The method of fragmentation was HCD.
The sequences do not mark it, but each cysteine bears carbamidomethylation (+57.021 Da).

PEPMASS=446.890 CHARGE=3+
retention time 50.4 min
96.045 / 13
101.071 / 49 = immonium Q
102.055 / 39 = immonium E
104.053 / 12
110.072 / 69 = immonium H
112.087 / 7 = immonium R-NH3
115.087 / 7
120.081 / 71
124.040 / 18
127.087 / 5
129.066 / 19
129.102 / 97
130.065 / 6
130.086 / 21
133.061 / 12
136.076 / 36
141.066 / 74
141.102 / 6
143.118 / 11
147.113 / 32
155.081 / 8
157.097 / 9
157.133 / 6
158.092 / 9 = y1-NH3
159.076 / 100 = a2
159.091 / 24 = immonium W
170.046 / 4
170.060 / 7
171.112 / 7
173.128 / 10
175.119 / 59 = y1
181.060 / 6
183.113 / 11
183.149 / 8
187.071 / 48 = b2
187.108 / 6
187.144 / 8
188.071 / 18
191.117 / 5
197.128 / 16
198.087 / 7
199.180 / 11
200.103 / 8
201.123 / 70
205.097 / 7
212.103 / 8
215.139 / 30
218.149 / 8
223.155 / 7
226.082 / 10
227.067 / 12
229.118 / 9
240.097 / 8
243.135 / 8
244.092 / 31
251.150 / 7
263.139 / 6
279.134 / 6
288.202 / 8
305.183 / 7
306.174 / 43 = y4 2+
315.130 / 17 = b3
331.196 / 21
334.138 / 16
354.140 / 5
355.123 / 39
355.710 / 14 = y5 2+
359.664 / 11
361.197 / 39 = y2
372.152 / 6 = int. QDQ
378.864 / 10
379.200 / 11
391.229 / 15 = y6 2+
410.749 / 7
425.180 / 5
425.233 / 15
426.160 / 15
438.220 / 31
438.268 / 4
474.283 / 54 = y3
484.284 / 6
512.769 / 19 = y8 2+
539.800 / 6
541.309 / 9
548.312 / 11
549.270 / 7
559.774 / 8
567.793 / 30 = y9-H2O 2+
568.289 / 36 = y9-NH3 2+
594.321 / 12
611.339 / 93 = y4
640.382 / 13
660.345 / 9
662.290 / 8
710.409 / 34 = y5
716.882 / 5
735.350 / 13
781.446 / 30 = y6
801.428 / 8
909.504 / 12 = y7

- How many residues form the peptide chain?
  The peptide has 11 residues.

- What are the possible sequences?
  GEQDQAVHLWR
Probability correct: 0.99

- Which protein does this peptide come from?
  Protein NipSnap homolog 1 (NIPSNAP1, Q9BPW8), residues 117 to 127 (not unique: other genes encoding it, 1).

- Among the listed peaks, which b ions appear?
  b2 and b3.